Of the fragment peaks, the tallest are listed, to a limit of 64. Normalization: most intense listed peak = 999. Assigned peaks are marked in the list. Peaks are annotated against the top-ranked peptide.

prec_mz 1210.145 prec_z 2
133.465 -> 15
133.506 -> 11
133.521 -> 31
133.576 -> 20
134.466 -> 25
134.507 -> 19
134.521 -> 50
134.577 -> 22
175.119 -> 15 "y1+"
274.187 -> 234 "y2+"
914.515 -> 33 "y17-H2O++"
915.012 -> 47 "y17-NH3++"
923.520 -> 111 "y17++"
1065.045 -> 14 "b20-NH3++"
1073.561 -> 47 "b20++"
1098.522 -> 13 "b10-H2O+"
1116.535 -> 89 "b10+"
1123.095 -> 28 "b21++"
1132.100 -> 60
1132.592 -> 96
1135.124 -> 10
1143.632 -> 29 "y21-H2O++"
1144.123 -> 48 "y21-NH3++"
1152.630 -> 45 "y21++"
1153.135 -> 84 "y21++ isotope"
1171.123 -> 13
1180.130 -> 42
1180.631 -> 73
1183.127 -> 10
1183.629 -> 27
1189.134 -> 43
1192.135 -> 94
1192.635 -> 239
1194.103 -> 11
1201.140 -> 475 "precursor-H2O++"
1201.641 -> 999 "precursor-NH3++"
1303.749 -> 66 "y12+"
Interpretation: DLMVDRSALDRIIAAGGYIDVR
Confidence in the match: low
Next best: -
Observed mass: 2418.275 Da

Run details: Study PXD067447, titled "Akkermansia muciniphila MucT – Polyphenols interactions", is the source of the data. In terms of species, the sample is from Akkermansia muciniphila ATCC BAA-835. Conditions of this sample: strain: MucT (ATCC BAA-835); material: cells; medium: basal medium; treatment: vehicle control; time: 21 h. Digested with trypsin. Spectra from Orbitrap Exploris 480, fragmentation method HCD.